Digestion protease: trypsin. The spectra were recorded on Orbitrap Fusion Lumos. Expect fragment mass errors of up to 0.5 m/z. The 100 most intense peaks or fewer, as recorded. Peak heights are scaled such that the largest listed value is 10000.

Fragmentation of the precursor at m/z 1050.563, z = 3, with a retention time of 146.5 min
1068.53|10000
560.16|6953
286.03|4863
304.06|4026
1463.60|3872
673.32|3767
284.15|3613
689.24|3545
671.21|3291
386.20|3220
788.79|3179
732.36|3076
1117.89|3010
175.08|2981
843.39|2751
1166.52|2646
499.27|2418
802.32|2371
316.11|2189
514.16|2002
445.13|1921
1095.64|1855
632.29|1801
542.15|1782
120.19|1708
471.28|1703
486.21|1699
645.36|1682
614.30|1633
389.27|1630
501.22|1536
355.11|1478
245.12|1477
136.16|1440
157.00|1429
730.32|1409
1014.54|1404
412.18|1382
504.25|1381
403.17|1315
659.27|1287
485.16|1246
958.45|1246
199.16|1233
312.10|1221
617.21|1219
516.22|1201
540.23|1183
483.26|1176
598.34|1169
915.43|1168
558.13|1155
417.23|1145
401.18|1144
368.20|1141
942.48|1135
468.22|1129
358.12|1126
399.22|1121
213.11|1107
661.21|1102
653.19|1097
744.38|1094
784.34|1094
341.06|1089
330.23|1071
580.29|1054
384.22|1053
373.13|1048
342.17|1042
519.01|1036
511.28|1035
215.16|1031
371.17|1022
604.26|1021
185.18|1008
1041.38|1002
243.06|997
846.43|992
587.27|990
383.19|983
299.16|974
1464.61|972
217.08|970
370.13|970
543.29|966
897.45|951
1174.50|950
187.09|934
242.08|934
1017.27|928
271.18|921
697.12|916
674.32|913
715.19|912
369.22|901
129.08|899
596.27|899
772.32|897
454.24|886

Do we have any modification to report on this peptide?
The answer is no.

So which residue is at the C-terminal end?
Arginine (R).

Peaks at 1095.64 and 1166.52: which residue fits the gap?
The separation is 70.88, consistent with alanine (A) at residue mass 71.04.

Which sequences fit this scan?
SSEISGAGIIVPFAEDIPTVAHDILTLIDR, 99%

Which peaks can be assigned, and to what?
y19^2 1068.53 | b3-H2O 286.03 | b3 304.06 | y13 1463.60 | b8 689.24 | b8-H2O 671.21 | y3-NH3 386.20 | y14^2 788.79 | y13^2 732.36 | y20^2 1117.89 | y1 or b2 175.08 | y7 843.39 | y10 1166.52 | y4-NH3 499.27 | b9 802.32 | y9 1095.64 | b7 632.29 | imm F 120.19 | b5-H2O 486.21 | b7-H2O 614.30 | b2-H2O or y1-H2O 157.00 | y6 730.32 | b11 1014.54 | b5 504.25 | y3 403.17 | y8 958.45 | y5 617.21 | y4 516.22 | b10 915.43 | b4 417.23 | b4-H2O 399.22 | b9-H2O 784.34 | y15^2 846.43 | y13 M+1 1464.61 | b10-H2O 897.45 | y21^2 1174.50

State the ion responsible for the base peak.
What appears at m/z 1068.53 is y19^2, namely the last 19 residues (PFAEDIPTVAHDILTLIDR), charge 2+.

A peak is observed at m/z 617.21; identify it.
It is y5 at m/z 617.21: the last 5 residues (TLIDR), charge 1+.